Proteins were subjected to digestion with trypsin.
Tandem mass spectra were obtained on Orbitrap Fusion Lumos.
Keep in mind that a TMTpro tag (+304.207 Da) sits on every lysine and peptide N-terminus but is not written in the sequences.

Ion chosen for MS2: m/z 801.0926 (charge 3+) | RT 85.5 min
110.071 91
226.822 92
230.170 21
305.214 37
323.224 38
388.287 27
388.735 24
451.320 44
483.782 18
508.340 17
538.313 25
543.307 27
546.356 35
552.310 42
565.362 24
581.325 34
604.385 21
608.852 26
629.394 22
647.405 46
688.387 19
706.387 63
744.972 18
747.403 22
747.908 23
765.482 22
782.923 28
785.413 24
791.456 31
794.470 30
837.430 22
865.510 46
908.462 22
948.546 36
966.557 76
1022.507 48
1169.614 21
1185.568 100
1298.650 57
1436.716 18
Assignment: AGITFATHLYNAMPYITGR [near certain, 99%]
Mods: only the fixed ones; Precursor error: -1.0 ppm; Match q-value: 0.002; Residues the ladder does not order: A1-I3, P14-R19
Ions assigned:
706.39	y6
837.43	y7
908.46	y8
1022.51	y9
1185.57	y10
1298.65	y11
546.36	b3
647.41	b4
794.47	b5
865.51	b6
966.56	b7
552.31	b8++
608.85	b9++
747.40	b11++
782.92	b12++
629.39	b4-H2O
948.55	b7-H2O
543.31	b8-H2O++
110.07	immonium H
305.21	whole tag
747.91	b11++ isotope